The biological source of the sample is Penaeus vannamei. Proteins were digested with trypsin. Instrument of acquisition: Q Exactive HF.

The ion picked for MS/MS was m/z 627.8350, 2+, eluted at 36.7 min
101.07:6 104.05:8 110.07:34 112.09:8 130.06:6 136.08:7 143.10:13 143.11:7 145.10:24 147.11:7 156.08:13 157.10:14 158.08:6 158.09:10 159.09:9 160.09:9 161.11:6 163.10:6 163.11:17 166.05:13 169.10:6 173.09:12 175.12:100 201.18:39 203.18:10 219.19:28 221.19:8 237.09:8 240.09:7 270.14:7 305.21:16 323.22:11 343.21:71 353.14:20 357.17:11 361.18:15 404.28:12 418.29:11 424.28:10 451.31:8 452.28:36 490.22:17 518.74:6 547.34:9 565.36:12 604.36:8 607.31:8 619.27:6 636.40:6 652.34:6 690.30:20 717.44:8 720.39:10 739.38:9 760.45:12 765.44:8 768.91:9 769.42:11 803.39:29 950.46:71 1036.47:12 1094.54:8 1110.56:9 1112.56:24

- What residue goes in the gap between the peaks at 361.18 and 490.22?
  The interval measures 129.04 and matches glutamate (E), residue mass 129.04.

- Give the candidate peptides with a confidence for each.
  [iTRAQ8plex]-FLAEEADR
Posterior probability: 99%
Other possibilities: none

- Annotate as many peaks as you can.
  175.12 -> y1, 452.28 -> b1, 803.39 -> y7, 690.30 -> y6, 490.22 -> y4, 305.21 -> intact tag, 361.18 -> y3, 565.36 -> b2, 424.28 -> a1, 158.09 -> y1-NH3, 765.44 -> b4, 112.09 -> imm(R-NH3), 636.40 -> b3, 619.27 -> y5

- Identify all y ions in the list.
  y1, y3, y4, y5, y6 and y7.

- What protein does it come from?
  Troponin H (C7M84_017087, A0A3R7PA33), residues 232 to 239 (other genes whose proteins hold it: 1).